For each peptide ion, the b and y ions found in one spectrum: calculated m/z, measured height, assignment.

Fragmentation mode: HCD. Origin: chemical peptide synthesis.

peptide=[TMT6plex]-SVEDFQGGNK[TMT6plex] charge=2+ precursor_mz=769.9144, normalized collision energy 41
(660.3402 100) [b4]
(317.2022 50) [b1]
(604.3616 47) [y4]
(879.4886 33) [y6]
(376.2757 27) [y1]
(545.3132 27) [b3]
(416.2707 26) [b2]
(807.4086 17) [b5]
(547.3401 16) [y3]
(732.4202 16) [y5]
(935.4672 16) [b6]
(490.3187 13) [y2]
(994.5155 13) [y7]
(1123.5581 10) [y8]
(1163.5530 7) [b9]
(992.4886 6) [b7]
(1049.5101 5) [b8]
(1222.6266 5) [y9]

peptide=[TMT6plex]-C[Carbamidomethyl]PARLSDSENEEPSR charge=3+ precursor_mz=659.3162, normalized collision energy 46
(175.1190 100) [y1]
(390.2009 100) [b1]
(359.2037 86) [y3]
(731.3318 33) [y6]
(947.4065 28) [y8]
(558.2907 23) [b3]
(515.2711 22) [b7²⁺]
(488.2463 20) [y4]
(623.3084 14) [b9²⁺]
(357.6996 13) [b4²⁺]
(680.3298 13) [b10²⁺]
(1149.4655 10) [y10]
(744.8511 9) [b11²⁺]
(262.1510 7) [y2]

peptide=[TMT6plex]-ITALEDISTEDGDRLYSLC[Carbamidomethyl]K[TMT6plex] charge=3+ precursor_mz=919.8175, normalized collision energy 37
(670.8633 100) [y9²⁺]
(872.4927 43) [b6]
(343.2543 42) [b1]
(584.8391 39) [y7²⁺]
(515.3391 26) [b3]
(376.2757 24) [y1]
(444.3019 21) [b2]
(943.4800 20) [y14²⁺]
(628.4232 18) [b4]
(736.4225 17) [y4]
(536.3064 16) [y2]
(728.3768 16) [y10²⁺]
(757.4657 13) [b5]
(899.4858 12) [y5]
(985.5767 9) [b7]
(1012.5699 9) [y6]
(1208.0991 9) [y19²⁺]
(649.3904 8) [y3]
(886.9379 5) [y13²⁺]
(1417.7260 5) [b11]
(1000.9935 4) [y15²⁺]
(1065.5148 4) [y16²⁺]
(1072.6088 4) [b8]
(1122.0568 4) [y17²⁺]
(1157.5753 3) [y18²⁺]
(1340.7194 3) [y9]
(642.3526 2) [y8²⁺]
(792.8981 2) [y11²⁺]
(1111.5731 2) [b18²⁺]
(1168.6710 2) [y7]
(843.4219 1) [y12²⁺]

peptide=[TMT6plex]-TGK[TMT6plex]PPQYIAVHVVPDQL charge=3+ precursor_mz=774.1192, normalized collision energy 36
(707.9266 100) [b9²⁺]
(757.4608 82) [b10²⁺]
(615.8660 29) [b7²⁺]
(672.4080 28) [b8²⁺]
(472.2402 17) [y4]
(825.9902 16) [b11²⁺]
(534.3343 14) [b6²⁺]
(260.1605 7) [y2]
(745.4973 7) [b3]
(375.1874 4) [y3]
(875.5244 4) [b12²⁺]
(1513.9143 4) [b10]
(373.2523 3) [b3²⁺]
(571.3086 3) [y5]
(1414.8458 3) [b9]
(925.0587 2) [b13²⁺]
(132.1019 1) [y1]
(331.2179 1) [b1]
(1343.8087 1) [b8]

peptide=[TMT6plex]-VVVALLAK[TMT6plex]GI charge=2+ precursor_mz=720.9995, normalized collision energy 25
(626.9415 100) [b8²⁺]
(329.2386 32) [b1]
(617.4184 25) [y4]
(655.4522 22) [b9²⁺]
(711.4966 21) [b5]
(428.3070 20) [b2]
(527.3754 19) [b3]
(546.3813 18) [y3]
(730.5024 16) [y5]
(824.5807 16) [b6]
(598.4125 15) [b4]
(1112.7605 15) [y9]
(914.6236 13) [y7]
(1013.6920 12) [y8]
(843.5865 11) [y6]
(895.6178 9) [b7]

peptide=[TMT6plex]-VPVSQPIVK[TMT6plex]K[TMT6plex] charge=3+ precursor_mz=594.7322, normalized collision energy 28
(727.4789 100) [y9²⁺]
(329.2386 55) [b1]
(521.8730 16) [y5²⁺]
(629.4184 9) [y7²⁺]
(740.4504 6) [b5]
(376.2757 4) [y1]
(525.3598 3) [b3]
(585.9023 3) [y6²⁺]
(703.9604 3) [b9²⁺]
(733.5336 3) [y2]
(832.6021 3) [y3]
(1042.7389 3) [y5]
(416.8047 2) [y3²⁺]
(678.9526 2) [y8²⁺]
(367.2704 1) [y2²⁺]
(612.3918 1) [b4]

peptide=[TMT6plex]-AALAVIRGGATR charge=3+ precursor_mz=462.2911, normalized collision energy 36
(556.3656 100) [b4]
(175.1190 71) [y1]
(461.2467 62) [y5]
(655.4340 59) [b5]
(485.3285 50) [b3]
(372.2444 25) [b2]
(555.3533 25) [b10²⁺]
(605.8771 24) [b11²⁺]
(301.2073 23) [b1]
(542.8329 15) [y11²⁺]
(462.8132 10) [b7²⁺]
(519.8347 8) [b9²⁺]
(404.2252 7) [y4]
(507.3144 7) [y10²⁺]
(450.7723 6) [y9²⁺]
(365.7196 4) [y7²⁺]
(768.5181 4) [b6]
(309.1775 3) [y6²⁺]
(415.2538 3) [y8²⁺]
(900.5374 3) [y9]
(1013.6215 3) [y10]

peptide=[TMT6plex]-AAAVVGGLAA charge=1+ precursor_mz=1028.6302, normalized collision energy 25
(868.5453 100) [b8]
(939.5825 95) [b9]
(641.4184 56) [b5]
(542.3500 42) [b4]
(755.4613 22) [b7]
(698.4398 19) [b6]
(443.2816 10) [b3]
(372.2444 7) [b2]
(728.4301 3) [y9]

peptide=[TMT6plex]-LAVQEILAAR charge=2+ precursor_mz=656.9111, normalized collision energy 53
(414.2914 100) [b2]
(175.1190 85) [y1]
(513.3598 74) [b3]
(343.2543 73) [b1]
(641.4184 56) [b4]
(770.4610 49) [b5]
(543.3613 17) [y5]
(246.1561 13) [y2]
(317.1932 11) [y3]
(430.2773 10) [y4]
(883.5450 5) [b6]
(672.4039 3) [y6]
(800.4625 3) [y7]
(970.5680 3) [y9]

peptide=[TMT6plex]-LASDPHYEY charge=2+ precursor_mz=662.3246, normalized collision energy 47
(616.3503 100) [b4]
(343.2543 38) [b1]
(414.2914 29) [b2]
(501.3234 19) [b3]
(412.1665 11) [y6²⁺]
(713.4031 8) [b5]
(182.0812 3) [y1]
(611.2460 1) [y4]

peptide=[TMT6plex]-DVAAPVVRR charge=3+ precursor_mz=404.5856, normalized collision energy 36
(515.3027 100) [b3]
(444.2656 74) [b2]
(586.3398 55) [b4]
(175.1190 54) [y1]
(345.1971 38) [b1]
(313.7085 26) [y5²⁺]
(626.4097 23) [y5]
(434.2798 21) [y8²⁺]
(349.2270 8) [y6²⁺]
(430.2885 8) [y3]
(529.3569 7) [y4]
(384.7456 6) [y7²⁺]
(697.4468 6) [y6]
(768.4839 5) [y7]
(782.4610 5) [b6]
(331.2201 3) [y2]
(215.6479 2) [y3²⁺]
(683.3926 2) [b5]
(881.5294 2) [b7]

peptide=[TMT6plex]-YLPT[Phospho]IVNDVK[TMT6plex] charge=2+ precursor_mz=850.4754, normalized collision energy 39
(393.2336 100) [b1]
(506.3176 71) [b2]
(475.3441 53) [y2]
(376.2757 43) [y1]
(704.4140 21) [y4]
(803.4824 13) [y5]
(916.5665 11) [y6]
(590.3711 9) [y3]
(603.3704 2) [b3]

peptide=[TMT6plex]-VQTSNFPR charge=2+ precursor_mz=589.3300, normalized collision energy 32
(906.4882 100) [b6]
(759.4199 95) [b5]
(849.4213 89) [y7]
(329.2386 72) [b1]
(272.1717 35) [y2]
(175.1190 33) [y1]
(457.2972 32) [b2]
(721.3628 27) [y6]
(558.3448 25) [b3]
(645.3769 20) [b4]
(620.3151 13) [y5]
(419.2401 11) [y3]
(533.2831 6) [y4]

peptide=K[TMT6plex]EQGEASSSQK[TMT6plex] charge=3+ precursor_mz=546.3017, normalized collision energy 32
(591.3663 100) [y3]
(678.3984 83) [y4]
(504.3343 78) [y2]
(376.2757 75) [y1]
(487.3078 73) [b2]
(765.4304 60) [y5]
(801.4304 47) [b5]
(836.4675 38) [y6]
(615.3663 35) [b3]
(872.4675 31) [b6]
(401.2188 24) [b5²⁺]
(672.3878 21) [b4]
(436.7374 19) [b6²⁺]
(296.1868 18) [y3²⁺]
(252.6708 16) [y2²⁺]
(336.6975 16) [b4²⁺]
(480.2534 14) [b7²⁺]
(959.4995 12) [b7]
(244.1575 7) [b2²⁺]
(1133.5636 7) [b9]
(308.1868 6) [b3²⁺]